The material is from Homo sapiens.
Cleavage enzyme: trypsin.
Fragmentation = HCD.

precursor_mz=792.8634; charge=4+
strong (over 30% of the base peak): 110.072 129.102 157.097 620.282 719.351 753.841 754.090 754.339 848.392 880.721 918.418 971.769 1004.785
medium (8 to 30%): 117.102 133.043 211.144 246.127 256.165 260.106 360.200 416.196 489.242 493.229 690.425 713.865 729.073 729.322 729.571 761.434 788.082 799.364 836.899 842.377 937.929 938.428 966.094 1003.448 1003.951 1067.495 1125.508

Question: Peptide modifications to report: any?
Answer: Reportable modification: yes; carbamidomethylation on C4.

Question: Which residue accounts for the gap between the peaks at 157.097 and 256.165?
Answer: The interval measures 99.068 and matches valine (V), residue mass 99.068.

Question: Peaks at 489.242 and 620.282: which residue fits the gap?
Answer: Delta = 131.040; match: methionine (M) (residue mass 131.040).

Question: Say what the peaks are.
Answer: 360.200 is y3 +QGR; 489.242 is y4 +E; 620.282 is y5 +M; 719.351 is y6 +V; 848.392 is y7 +E; 493.229 is y8^2+ +H; 713.865 is y12^2+; 836.899 is y14^2+ +MD; 937.929 is y16^2+ +SD; 1003.448 is y17^2+ +M; 1067.495 is y18^2+ +K; 799.364 is y20^3+ +FD; 842.377 is y21^3+ +E; 880.721 is y22^3+ +D; 918.418 is y23^3+ +I; 971.769 is y24^3+ +C[+57.0215]; 729.073 is y24^4+; 1004.785 is y25^3+ +V; 753.841 is y25^4+; 157.097 is b2 +GV; 256.165 is b3 +V; 416.196 is b4 +C[+57.0215]; 129.102 is a2; 260.106 is internal VC[+57.0215]; 110.072 is H immonium; 133.043 is C(cam) immonium; 729.322 is y24^4+ 13C; 729.571 is y24^4+ 13C2; 754.090 is y25^4+ 13C; 754.339 is y25^4+ 13C2; 938.428 is y16^2+ 13C; 1003.951 is y17^2+ 13C

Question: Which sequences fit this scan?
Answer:
- GVVC[+57.0215]IDEFDKMSDMDRTAIHEVMEQGR	99%